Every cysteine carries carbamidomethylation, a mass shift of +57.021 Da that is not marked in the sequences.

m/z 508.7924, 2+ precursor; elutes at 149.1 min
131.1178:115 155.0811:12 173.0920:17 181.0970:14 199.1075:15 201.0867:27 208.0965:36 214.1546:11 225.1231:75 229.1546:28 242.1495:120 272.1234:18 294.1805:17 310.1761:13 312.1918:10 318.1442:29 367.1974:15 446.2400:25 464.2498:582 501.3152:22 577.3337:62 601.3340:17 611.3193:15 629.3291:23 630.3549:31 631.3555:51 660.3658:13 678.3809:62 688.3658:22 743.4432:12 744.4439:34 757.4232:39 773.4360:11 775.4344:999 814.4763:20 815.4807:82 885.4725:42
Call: LQPTIPGYK
Confidence: 99%
Modifications: none | Formula: C48H77N11O13 | Monoisotopic mass: 1015.5702 Da | Matched intensity: 78% | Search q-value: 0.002 | Neutral mass: 1015.570 Da | Order not fixed by the main ion series: L1-Q2, Y8-K9
Peaks accounted for: y2 310.1761, y3 367.1974, y4 464.2498, y5 577.3337, y6 678.3809, y7 775.4344, b2 242.1495, y4-H2O 446.2400, y6-H2O 660.3658, y7-H2O 757.4232, b2-NH3 225.1231, a2 214.1546, int(PG) 155.0811, int(PT-H2O) 181.0970, int(PT) 199.1075, int(PTI-H2O) 294.1805, int(PTI) 312.1918, int(PGY) 318.1442, int(PTIPGY) 629.3291

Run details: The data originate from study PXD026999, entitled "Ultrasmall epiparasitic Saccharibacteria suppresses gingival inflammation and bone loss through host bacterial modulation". Sample source (organism): Schaalia odontolytica. Sample details: material: cell wall; medium: brain heart infusion (BHI) broth; time: 24 h growth; extract: mutanolysin-released cell wall proteins. The digesting enzyme was trypsin. Instrument of acquisition: Orbitrap Fusion.